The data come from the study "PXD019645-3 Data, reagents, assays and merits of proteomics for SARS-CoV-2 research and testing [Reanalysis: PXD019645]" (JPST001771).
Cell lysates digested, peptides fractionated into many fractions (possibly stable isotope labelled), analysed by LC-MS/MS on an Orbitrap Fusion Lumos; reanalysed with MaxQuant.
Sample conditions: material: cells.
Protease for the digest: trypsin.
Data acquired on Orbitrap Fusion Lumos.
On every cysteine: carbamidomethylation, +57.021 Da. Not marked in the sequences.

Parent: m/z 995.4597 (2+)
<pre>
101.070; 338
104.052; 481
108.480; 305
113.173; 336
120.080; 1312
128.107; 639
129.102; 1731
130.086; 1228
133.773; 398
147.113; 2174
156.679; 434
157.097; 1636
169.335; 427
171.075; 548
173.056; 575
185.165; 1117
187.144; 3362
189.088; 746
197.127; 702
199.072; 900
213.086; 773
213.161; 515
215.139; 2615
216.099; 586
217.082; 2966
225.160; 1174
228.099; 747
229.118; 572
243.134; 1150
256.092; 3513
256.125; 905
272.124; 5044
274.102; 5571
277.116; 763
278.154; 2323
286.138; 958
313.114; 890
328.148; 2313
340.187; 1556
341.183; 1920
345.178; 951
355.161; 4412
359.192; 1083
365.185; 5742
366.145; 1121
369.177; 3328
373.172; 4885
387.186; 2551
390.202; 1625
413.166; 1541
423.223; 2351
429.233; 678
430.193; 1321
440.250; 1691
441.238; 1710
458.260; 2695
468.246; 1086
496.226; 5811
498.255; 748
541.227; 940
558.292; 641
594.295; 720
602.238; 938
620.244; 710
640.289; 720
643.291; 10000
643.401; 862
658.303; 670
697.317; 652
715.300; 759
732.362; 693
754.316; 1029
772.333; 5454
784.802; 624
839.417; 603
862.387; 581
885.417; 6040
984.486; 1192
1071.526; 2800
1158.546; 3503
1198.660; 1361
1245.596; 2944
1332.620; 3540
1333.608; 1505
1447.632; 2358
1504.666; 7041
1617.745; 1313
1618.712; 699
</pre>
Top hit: VGDTLGDSSSSVLEFMSMK
Est. probability: 99%
Mods: none
Calculated mass: 1988.9071 Da
Precursor mass error: -1.1 ppm
Intensity explained: 73%
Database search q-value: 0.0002
Residues whose order the peaks leave open: V1-G2
Assigned peaks:
104.052: immonium M
120.080: immonium F
129.102: a2
130.086: y1-NH3
147.113: y1
157.097: b2
173.056: internal GD
185.165: internal VL-CO
187.144: internal TL-CO
189.088: internal DT-CO
197.127: internal TL-H2O
199.072: internal DT-H2O
213.161: internal VL
215.139: internal TL
217.082: internal DT
243.134: internal LE
256.092: internal GDT-H2O
272.124: b3
274.102: internal GDT
277.116: internal EF
278.154: y2
286.138: internal LGD
345.178: a4
355.161: b4-H2O
365.185: y3
366.145: internal FMS
373.172: b4
387.186: internal GDTL
390.202: internal LEF
429.233: internal SVLE
468.246: b5-H2O
496.226: y4
640.289: b7-H2O
643.291: y5
658.303: b7
754.316: y6-H2O
772.333: y6
885.417: y7
984.486: y8
1071.526: y9
1158.546: y10
1245.596: y11
1332.620: y12
1447.632: y13
1504.666: y14
1617.745: y15